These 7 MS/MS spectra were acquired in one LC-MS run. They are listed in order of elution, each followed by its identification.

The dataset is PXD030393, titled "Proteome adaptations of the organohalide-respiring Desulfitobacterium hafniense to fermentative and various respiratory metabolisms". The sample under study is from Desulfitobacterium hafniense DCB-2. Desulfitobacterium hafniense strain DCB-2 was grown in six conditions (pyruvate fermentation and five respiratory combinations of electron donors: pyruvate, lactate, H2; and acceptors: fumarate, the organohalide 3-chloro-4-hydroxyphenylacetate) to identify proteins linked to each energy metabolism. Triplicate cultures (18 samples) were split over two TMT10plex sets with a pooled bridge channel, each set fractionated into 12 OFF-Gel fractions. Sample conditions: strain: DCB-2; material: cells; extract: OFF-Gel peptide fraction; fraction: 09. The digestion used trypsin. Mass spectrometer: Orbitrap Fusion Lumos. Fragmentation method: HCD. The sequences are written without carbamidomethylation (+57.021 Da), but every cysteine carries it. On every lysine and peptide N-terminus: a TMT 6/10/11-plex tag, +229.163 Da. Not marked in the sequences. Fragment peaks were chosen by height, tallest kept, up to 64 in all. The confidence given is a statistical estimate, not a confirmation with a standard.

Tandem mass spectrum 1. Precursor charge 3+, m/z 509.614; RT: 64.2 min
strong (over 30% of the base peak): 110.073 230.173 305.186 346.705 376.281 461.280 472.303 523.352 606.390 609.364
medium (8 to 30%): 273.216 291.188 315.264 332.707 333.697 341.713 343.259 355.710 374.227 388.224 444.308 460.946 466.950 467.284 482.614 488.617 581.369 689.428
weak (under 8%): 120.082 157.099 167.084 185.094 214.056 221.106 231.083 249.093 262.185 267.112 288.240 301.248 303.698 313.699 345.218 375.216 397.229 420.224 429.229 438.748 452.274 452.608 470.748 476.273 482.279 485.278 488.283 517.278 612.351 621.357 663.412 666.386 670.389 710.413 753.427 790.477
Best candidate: LEHTM(+15.99)M(+15.99)FK
Certainty: very high, 99%
Modifications: oxidation on M5 and oxidation on M6 | Residues the ladder does not order: none
Matched peaks:
* 110.073 = immonium H
* 120.082 = immonium F
* 230.173 = tag ion
* 231.083 = int(TM(+15.99)-18)
* 249.093 = int(TM(+15.99))
* 267.112 = int(EH)
* 305.186 = b3^2+
* 315.264 = a1
* 343.259 = b1
* 346.705 = b4-18^2+
* 355.710 = b4^2+
* 376.281 = y1
* 420.224 = b5-18^2+
* 429.229 = b5^2+
* 444.308 = a2
* 472.303 = b2
* 488.283 = prec-64^3+
* 523.352 = y2
* 581.369 = a3
* 606.390 = y3-64
* 609.364 = b3
* 670.389 = y3
* 710.413 = b4
* 753.427 = y4-64

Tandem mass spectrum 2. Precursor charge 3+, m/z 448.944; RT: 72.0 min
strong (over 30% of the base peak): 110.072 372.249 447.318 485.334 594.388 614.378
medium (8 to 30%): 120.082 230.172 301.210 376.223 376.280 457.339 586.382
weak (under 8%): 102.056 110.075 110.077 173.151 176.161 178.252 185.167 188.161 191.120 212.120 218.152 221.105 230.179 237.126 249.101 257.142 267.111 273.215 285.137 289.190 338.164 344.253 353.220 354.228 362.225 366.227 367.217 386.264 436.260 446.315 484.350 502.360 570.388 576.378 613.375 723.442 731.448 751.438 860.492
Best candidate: AALEHFAK
Certainty: very high, 99%
Modifications: only the fixed ones | Residues the ladder does not order: none
Matched peaks:
* 102.056 = immonium E
* 110.072 = immonium H
* 120.082 = immonium F
* 230.172 = tag ion
* 249.101 = int(EH-18)
* 257.142 = int(HF-28)
* 267.111 = int(EH)
* 273.215 = a1
* 285.137 = int(HF)
* 301.210 = b1
* 344.253 = a2
* 366.227 = y4^2+
* 367.217 = b5-18^2+
* 372.249 = b2
* 376.223 = b5^2+
* 376.280 = y1
* 447.318 = y2
* 457.339 = a3
* 485.334 = b3
* 576.378 = y3-18
* 586.382 = a4
* 594.388 = y3
* 614.378 = b4
* 723.442 = a5
* 731.448 = y4
* 751.438 = b5
* 860.492 = y5

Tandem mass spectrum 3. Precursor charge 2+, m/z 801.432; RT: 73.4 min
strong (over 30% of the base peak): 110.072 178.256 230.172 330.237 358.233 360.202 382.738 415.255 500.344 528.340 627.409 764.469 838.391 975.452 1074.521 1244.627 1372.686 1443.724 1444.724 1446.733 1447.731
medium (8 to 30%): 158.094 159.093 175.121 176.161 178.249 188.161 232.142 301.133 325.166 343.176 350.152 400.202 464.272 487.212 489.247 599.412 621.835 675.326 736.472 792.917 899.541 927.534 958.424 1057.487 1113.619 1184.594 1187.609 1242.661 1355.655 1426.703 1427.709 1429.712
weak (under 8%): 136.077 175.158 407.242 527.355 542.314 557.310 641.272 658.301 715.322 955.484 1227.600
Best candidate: QGIVHYWEQGR
Certainty: very high, 99%
Modifications: only the fixed ones | Residues the ladder does not order: none
Matched peaks:
* 110.072 = immonium H
* 136.077 = immonium Y
* 158.094 = y1-17
* 159.093 = immonium W
* 175.121 = y1
* 230.172 = tag ion
* 232.142 = y2
* 301.133 = int(HY)
* 330.237 = a1
* 343.176 = y3-17
* 350.152 = int(YW)
* 358.233 = b1
* 360.202 = y3
* 382.738 = b5^2+
* 400.202 = int(VHY)
* 407.242 = int(GIVH)
* 415.255 = b2
* 464.272 = b6^2+
* 487.212 = int(HYW)
* 489.247 = y4
* 500.344 = a3
* 528.340 = b3
* 557.310 = b7^2+
* 599.412 = a4
* 621.835 = b8^2+
* 627.409 = b4
* 658.301 = y5-17
* 675.326 = y5
* 736.472 = a5
* 764.469 = b5
* 792.917 = prec-17^2+
* 838.391 = y6
* 899.541 = a6
* 927.534 = b6
* 958.424 = y7-17
* 975.452 = y7
* 1057.487 = y8-17
* 1074.521 = y8
* 1113.619 = b7
* 1187.609 = y9
* 1227.600 = y10-17
* 1242.661 = b8
* 1244.627 = y10

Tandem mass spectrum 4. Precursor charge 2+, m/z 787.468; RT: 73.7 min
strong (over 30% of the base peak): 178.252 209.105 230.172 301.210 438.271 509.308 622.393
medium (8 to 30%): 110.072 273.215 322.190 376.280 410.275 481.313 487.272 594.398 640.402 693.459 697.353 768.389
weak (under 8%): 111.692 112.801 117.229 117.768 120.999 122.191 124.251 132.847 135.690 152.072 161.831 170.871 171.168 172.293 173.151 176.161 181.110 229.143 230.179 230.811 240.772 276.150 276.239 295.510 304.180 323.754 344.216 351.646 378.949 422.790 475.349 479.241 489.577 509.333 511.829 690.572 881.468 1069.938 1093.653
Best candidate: NHESAIAFVK
Certainty: high, 90%
Modifications: only the fixed ones | Residues the ladder does not order: E3-S4, A7-F8
Matched peaks:
* 110.072 = immonium H
* 230.172 = tag ion
* 344.216 = b1
* 376.280 = y1
* 475.349 = y2
* 693.459 = y4
* 697.353 = b4
* 768.389 = b5
* 881.468 = b6
* 1093.653 = y8

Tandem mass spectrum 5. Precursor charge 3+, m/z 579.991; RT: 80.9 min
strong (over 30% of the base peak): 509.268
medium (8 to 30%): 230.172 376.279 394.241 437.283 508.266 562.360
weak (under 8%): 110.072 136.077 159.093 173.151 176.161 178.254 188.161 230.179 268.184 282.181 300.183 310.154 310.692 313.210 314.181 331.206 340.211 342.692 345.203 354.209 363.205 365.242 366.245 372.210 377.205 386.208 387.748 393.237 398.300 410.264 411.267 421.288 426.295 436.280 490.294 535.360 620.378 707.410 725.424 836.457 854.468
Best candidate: M(+15.99)LHGSLEYWK
Certainty: very high, 99%
Modifications: oxidation on M1 | Residues the ladder does not order: none
Matched peaks:
* 110.072 = immonium H
* 136.077 = immonium Y
* 159.093 = immonium W
* 230.172 = tag ion
* 314.181 = b3^2+
* 342.692 = b4^2+
* 376.279 = y1
* 377.205 = b1
* 386.208 = b5^2+
* 426.295 = b2-64
* 490.294 = b2
* 562.360 = y2
* 620.378 = b4-64
* 707.410 = y3-18
* 725.424 = y3
* 836.457 = y4-18
* 854.468 = y4

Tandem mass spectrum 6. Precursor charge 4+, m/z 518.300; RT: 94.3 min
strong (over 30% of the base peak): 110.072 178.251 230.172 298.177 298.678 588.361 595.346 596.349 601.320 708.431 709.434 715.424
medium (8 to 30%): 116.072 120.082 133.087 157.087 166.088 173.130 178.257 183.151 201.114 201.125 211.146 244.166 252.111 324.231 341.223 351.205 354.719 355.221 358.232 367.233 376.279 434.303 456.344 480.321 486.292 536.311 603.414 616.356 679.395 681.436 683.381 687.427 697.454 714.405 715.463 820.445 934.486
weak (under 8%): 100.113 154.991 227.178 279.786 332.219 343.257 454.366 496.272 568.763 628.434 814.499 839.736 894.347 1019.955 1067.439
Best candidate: QQDIPLLVNHFCK
Certainty: very high, 99%
Modifications: only the fixed ones | Residues the ladder does not order: P5-V8
Matched peaks:
* 110.072 = immonium H
* 120.082 = immonium F
* 230.172 = tag ion
* 324.231 = int(IPL)
* 358.232 = b1
* 376.279 = y1
* 486.292 = b2
* 536.311 = y2
* 601.320 = b3
* 683.381 = y3
* 714.405 = b4
* 820.445 = y4
* 934.486 = y5

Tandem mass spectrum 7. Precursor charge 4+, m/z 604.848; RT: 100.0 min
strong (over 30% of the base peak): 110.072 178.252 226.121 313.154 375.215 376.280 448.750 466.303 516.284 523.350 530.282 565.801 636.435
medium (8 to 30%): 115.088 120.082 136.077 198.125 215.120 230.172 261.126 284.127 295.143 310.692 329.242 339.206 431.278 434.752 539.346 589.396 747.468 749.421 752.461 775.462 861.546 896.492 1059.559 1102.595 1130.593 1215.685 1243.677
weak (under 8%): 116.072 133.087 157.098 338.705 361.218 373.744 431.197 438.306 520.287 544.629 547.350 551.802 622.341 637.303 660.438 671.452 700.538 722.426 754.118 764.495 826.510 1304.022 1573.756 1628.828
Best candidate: VHPGEFYALPQSPQIFK
Certainty: very high, 99%
Modifications: only the fixed ones | Residues the ladder does not order: P3-G4, P10-S12
Matched peaks:
* 110.072 = immonium H
* 120.082 = immonium F
* 136.077 = immonium Y
* 198.125 = int(PQ-28)
* 226.121 = int(PQ)
* 230.172 = tag ion
* 284.127 = int(PGE)
* 295.143 = int(PQS-18)
* 310.692 = b4^2+
* 313.154 = int(PQS)
* 329.242 = b1
* 339.206 = int(LPQ)
* 375.215 = b5^2+
* 376.280 = y1
* 431.197 = int(PGEF)
* 431.278 = y5^2+
* 438.306 = a2
* 448.750 = b6^2+
* 466.303 = b2
* 523.350 = y2
* 530.282 = b7^2+
* 565.801 = b8^2+
* 622.341 = b9^2+
* 636.435 = y3
* 747.468 = y4-17
* 749.421 = b5
* 764.495 = y4
* 861.546 = y5
* 896.492 = b6
* 1059.559 = b7
* 1102.595 = a8
* 1130.593 = b8
* 1215.685 = a9
* 1243.677 = b9